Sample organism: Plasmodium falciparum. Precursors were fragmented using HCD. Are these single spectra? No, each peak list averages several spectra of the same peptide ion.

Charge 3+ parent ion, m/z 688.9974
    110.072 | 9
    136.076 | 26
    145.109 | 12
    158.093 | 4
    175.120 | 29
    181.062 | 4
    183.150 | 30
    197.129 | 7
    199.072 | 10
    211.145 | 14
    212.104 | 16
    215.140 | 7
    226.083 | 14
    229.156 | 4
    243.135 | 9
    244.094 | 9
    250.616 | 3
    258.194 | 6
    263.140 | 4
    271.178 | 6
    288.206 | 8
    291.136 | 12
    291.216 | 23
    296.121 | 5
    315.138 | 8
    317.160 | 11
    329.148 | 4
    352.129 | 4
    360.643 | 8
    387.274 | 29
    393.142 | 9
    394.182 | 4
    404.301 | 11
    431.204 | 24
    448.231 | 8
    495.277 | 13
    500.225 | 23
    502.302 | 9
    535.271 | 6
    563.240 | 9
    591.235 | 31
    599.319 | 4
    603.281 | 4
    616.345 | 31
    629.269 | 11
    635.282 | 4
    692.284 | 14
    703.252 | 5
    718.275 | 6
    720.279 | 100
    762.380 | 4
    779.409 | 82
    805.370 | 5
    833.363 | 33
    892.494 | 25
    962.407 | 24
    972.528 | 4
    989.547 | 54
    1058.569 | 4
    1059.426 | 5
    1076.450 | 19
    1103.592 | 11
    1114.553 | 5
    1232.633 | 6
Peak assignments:
720.279: b5
779.409: y6
989.547: y8
833.363: b6
591.235: b4
616.345: y5
183.150: PL-CO internal
387.274: y3
175.120: y1
136.076: Imm-Y
892.494: y7
431.204: b3
962.407: b7
1076.450: b8
212.104: NP internal
211.145: PL internal
226.083: EN-H2O internal
692.284: a5
495.277: y8^2
145.109: cleaved tag
1103.592: y9
317.160: b2
563.240: a4
244.094: EN internal
502.302: y4
393.142: YND internal
243.135: EI internal
288.206: y2
215.140: EI-CO internal
271.178: y2-NH3
1232.633: y10
1059.426: b8-NH3
805.370: a6
703.252: b5-NH3
329.148: NDV internal
603.281: PLYND internal
599.319: y5-NH3
762.380: y6-NH3
158.093: y1-NH3
972.528: y8-NH3
Likeliest peptide: [iTRAQ4plex]-GDNC[Carbamidomethyl]EIENPLYNDVLR - almost certain, 99%
Modified residues: an iTRAQ 4-plex tag on the N-terminus and carbamidomethylation on C4
Elemental formula: C84[13C]3H137N24[15N]O31S
Theoretical neutral mass: 2063.9704 Da
Residues whose order the peaks leave open: G1-D2